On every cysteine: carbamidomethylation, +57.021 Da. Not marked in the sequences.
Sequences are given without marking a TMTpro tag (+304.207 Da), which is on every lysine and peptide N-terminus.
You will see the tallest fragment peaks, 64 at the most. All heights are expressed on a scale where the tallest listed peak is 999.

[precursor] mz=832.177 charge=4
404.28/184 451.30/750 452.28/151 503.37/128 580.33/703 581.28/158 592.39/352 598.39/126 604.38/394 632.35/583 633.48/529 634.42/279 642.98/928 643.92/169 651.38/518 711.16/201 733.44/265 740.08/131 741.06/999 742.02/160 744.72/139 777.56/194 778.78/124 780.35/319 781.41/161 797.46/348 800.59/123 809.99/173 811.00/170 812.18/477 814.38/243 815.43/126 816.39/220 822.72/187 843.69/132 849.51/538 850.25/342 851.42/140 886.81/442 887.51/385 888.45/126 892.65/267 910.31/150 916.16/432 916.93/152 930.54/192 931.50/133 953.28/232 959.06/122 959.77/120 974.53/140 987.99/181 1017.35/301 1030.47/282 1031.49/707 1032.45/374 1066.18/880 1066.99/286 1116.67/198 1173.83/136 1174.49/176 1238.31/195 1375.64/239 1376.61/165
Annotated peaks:
| m/z | ion |
|---|---|
| 451.30 | y1 |
| 452.28 | y1 isotope |
| 580.33 | y2 |
| 581.28 | y2 isotope |
| 592.39 | b8^2 |
| 598.39 | y8^2 |
| 642.98 | b9^2 |
| 651.38 | y3 |
| 741.06 | b11^2 |
| 777.56 | y12^2 |
| 780.35 | y4 |
| 781.41 | y4 isotope |
| 822.72 | b12^2 |
| 886.81 | b13^2 |
| 930.54 | b14^2 |
| 987.99 | b15^2 |
| 1066.18 | b17^2 |
| 1116.67 | b18^2 |
| 1174.49 | b19^2 |
| 1238.31 | b20^2 or y20-H2O^2 |
Leading candidate: AIALCHNVTPVYESN[+0.9840]GVTDQAEAEK
Probability: 0.90
Mods: deamidation on N15
Calculated mass: 3324.6793 Da
Cleavages seen: 14 of 24
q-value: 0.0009
Protein match: Probable phospholipid-transporting ATPase IIA (ATP9A, O75110)
Organism: Homo sapiens
Neutral mass: 3324.679 Da
Order not shown by the fragments: A1-V8, P10-V11, G16-V17, Q20-A21

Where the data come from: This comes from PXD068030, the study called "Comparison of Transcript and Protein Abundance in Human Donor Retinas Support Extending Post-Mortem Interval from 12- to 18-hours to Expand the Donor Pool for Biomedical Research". The sample material stems from Homo sapiens. Sample details: material: retina (macular punch inferior to fovea); mixed in multiplex: post-mortem interval 12 h and 18 h, 7 donors; fraction: high pH fraction 22% acetonitrile. Cleaved with trypsin. Measured on Orbitrap Eclipse (CID). Fragment m/z values are accurate only to about 0.5.